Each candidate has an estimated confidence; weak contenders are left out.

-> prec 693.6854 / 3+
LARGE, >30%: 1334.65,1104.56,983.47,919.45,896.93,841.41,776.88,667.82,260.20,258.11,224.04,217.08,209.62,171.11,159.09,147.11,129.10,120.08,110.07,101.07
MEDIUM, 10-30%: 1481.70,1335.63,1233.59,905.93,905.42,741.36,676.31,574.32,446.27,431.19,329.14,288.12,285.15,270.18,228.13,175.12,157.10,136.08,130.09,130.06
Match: LGVQEAFTEGKDETQWLK (confidence 99%)
Calculated mass: 2078.0320 Da
Share of listed intensity explained: 79%
Cleavages seen: 14 of 17
Observed mass: 2078.034 Da
Residues whose order the peaks leave open: G10-K11, D12-T14
Fragment annotation: 101.07 [immonium Q], 120.08 [immonium F], 129.10 [y1-18], 130.09 [y1-17], 147.11 [y1], 157.10 [int. GV], 159.09 [immonium W], 171.11 [b2], 228.13 [int. VQ], 258.11 [int. QE], 260.20 [y2], 270.18 [b3], 285.15 [int. GVQ], 288.12 [int. TEG], 329.14 [int. QEA], 446.27 [y3], 574.32 [y4], 667.82 [y11^2+], 741.36 [y12^2+], 776.88 [y13^2+], 841.41 [y14^2+], 896.93 [y15-17^2+], 905.42 [y15^2+], 905.93 [y15^2+ 13C], 919.45 [y7], 983.47 [y17^2+], 1104.56 [y9], 1233.59 [y10], 1334.65 [y11], 1481.70 [y12]

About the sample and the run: Protein digestion was performed with trypsin. Analysis was carried out on Q Exactive HF.